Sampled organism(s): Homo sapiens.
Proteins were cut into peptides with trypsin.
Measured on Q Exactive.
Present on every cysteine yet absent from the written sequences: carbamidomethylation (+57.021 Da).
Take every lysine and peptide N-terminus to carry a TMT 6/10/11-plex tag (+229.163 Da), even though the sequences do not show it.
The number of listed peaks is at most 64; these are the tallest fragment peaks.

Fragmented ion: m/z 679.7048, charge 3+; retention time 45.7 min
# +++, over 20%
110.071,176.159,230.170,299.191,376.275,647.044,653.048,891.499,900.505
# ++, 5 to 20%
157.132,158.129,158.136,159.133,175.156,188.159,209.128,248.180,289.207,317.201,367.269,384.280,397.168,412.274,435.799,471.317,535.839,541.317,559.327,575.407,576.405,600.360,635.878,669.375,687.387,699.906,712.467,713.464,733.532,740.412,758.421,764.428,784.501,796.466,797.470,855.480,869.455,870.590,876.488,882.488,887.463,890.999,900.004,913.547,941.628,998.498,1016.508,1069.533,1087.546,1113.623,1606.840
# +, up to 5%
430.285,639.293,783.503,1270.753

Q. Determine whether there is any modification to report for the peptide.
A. Yes. To be listed: phosphorylation on S1.

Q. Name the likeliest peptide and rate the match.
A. S[Phospho]IEQAEEAHKK
Reliability: 0.99

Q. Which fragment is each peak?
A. 376.275 [y1] | 733.532 [y2] | 367.269 [y2++] | 870.590 [y3] | 435.799 [y3++] | 941.628 [y4] | 471.317 [y4++] | 535.839 [y5++] | 600.360 [y6++] | 1270.753 [y7] | 635.878 [y7++] | 699.906 [y8++] | 764.428 [y9++] | 397.168 [b1] | 639.293 [b3] | 412.274 [b2-H3PO4] | 541.317 [b3-H3PO4] | 669.375 [b4-H3PO4] | 740.412 [b5-H3PO4] | 869.455 [b6-H3PO4] | 998.498 [b7-H3PO4] | 1069.533 [b8-H3PO4] | 647.044 [prec-H3PO4+++] | 110.071 [imm. H] | 230.170 [cleaved tag]

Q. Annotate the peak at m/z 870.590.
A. Peak at m/z 870.590, assigned y3: the last 3 residues (HKK), charge 1+.

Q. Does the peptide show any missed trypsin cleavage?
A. Missed sites: 1, after K10.